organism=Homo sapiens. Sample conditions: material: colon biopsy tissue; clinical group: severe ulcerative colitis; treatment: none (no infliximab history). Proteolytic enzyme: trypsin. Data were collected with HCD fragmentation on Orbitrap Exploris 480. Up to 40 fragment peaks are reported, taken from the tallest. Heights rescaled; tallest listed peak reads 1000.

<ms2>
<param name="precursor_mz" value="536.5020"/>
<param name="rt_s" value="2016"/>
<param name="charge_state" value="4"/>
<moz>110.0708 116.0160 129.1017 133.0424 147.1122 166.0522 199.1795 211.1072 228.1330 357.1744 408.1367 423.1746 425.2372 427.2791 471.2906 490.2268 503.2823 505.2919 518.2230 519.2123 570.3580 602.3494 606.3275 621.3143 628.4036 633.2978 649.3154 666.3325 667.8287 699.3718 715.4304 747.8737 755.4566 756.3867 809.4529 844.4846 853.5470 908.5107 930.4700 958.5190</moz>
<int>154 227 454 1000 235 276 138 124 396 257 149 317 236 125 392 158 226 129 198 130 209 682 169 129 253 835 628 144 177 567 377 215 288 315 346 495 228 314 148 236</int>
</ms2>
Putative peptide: KYEDIC[Carbamidomethyl]PST[Dehydrated]HNMDVPNIK
Match probability: 20%
Lower-ranked matches: KYEDIC[Carbamidomethyl]PS[Dehydrated]THNMDVPNIK (15%)
Precursor neutral mass: 2141.979 Da
Peak assignments, assuming the first: imm H (110.0708), y1-H2O+ (129.1017), imm C(cam) (133.0424), y1+ (147.1122), b3++ (211.1072), y4+ (471.2906), b4-H2O+ (518.2230), b4-NH3+ (519.2123), y5+ (570.3580), b5+ (649.3154), y12++ (667.8287), y8+ (930.4700)